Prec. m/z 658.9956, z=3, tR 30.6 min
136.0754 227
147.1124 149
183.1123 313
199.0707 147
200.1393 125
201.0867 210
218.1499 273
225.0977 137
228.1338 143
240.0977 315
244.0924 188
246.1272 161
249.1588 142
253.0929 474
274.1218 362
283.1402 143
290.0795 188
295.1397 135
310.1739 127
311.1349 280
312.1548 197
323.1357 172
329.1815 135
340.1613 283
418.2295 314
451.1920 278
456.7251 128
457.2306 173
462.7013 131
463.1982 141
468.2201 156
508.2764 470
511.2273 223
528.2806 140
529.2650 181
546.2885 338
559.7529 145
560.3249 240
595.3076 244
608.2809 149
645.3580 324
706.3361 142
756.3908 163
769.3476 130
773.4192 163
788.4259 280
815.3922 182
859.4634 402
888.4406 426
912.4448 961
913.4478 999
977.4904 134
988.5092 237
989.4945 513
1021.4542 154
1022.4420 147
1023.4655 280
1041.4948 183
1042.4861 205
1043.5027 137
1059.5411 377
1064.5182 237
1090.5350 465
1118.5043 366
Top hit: EGK[+43.0058]QVGSGVTTDQVQAEAK (confidence 0.90)
Modifications: carbamylation on K3
Chemical formula: C80H135N25O33
Mass error: -0.2 ppm
Matched intensity: 29%
Stretches of unproven order: E1-G8, A16-E17
What each peak is:
136.0754 227 ?
147.1124 149 y1
183.1123 313 ?
199.0707 147 ?
200.1393 125 y2-H2O
201.0867 210 ?
218.1499 273 y2
225.0977 137 ?
228.1338 143 ?
240.0977 315 ?
244.0924 188 ?
246.1272 161 ?
249.1588 142 ?
253.0929 474 ?
274.1218 362 ?
283.1402 143 ?
290.0795 188 ?
295.1397 135 ?
310.1739 127 ?
311.1349 280 ?
312.1548 197 ?
323.1357 172 ?
329.1815 135 y3-H2O
340.1613 283 b3-H2O
418.2295 314 y4
451.1920 278 ?
456.7251 128 ?
457.2306 173 ?
462.7013 131 ?
463.1982 141 ?
468.2201 156 b4-H2O
508.2764 470 ?
511.2273 223 ?
528.2806 140 y5-H2O
529.2650 181 y5-NH3
546.2885 338 y5
559.7529 145 ?
560.3249 240 ?
595.3076 244 y11^2
608.2809 149 ?
645.3580 324 y6
706.3361 142 b14-H2O^2
756.3908 163 y7-NH3
769.3476 130 b8-NH3
773.4192 163 y7
788.4259 280 ?
815.3922 182 ?
859.4634 402 ?
888.4406 426 y8
912.4448 961 ?
913.4478 999 ?
977.4904 134 ?
988.5092 237 ?
989.4945 513 y9
1021.4542 154 ?
1022.4420 147 ?
1023.4655 280 ?
1041.4948 183 ?
1042.4861 205 ?
1043.5027 137 ?
1059.5411 377 ?
1064.5182 237 ?
1090.5350 465 y10
1118.5043 366 ?

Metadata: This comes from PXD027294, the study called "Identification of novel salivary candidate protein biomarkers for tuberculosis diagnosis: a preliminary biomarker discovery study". This sample is of Homo sapiens origin. Sample conditions: material: saliva. Digestion: trypsin. Run on Q Exactive, fragmented with HCD.